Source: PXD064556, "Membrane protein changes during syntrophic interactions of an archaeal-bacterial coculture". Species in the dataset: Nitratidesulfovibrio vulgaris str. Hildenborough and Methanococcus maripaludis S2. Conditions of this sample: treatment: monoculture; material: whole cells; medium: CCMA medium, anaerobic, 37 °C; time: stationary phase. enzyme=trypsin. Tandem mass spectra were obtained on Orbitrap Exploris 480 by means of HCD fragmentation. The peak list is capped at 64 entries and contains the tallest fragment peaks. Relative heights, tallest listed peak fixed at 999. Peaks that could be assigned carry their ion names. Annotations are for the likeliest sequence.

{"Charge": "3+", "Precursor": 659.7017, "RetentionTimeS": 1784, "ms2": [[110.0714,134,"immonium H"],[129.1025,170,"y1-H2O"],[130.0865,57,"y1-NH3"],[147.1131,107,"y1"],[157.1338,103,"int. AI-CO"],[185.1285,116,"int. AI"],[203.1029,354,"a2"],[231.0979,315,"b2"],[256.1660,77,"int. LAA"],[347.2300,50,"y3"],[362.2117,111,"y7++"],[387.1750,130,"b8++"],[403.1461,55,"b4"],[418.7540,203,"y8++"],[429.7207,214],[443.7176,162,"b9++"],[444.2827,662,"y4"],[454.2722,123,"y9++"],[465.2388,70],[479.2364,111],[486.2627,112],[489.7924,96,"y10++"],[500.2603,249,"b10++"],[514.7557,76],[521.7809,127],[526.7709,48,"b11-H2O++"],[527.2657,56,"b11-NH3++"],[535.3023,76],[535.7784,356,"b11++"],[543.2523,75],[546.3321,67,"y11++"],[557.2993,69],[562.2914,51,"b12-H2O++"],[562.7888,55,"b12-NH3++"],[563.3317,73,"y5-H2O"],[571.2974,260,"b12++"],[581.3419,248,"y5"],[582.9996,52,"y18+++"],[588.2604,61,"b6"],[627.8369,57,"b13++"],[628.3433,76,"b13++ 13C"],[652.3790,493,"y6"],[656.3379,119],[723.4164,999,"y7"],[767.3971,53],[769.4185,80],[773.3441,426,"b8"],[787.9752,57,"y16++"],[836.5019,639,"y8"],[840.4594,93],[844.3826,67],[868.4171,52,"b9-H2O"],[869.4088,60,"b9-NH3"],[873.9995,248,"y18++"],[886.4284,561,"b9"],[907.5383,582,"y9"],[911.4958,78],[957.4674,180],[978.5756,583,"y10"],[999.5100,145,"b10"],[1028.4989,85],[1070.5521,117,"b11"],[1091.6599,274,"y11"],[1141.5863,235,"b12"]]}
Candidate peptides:
  TEGDGKNAILAALAAHPSLK (near certain)
Elemental formula: C86H145N25O28
Calculated mass: 1976.0691 Da
Matched intensity: 86%
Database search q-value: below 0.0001
Neutral mass: 1976.083 Da
Order taken from the database: T1-E2, G3-D4, G5-K6, N7-A8, S18-L19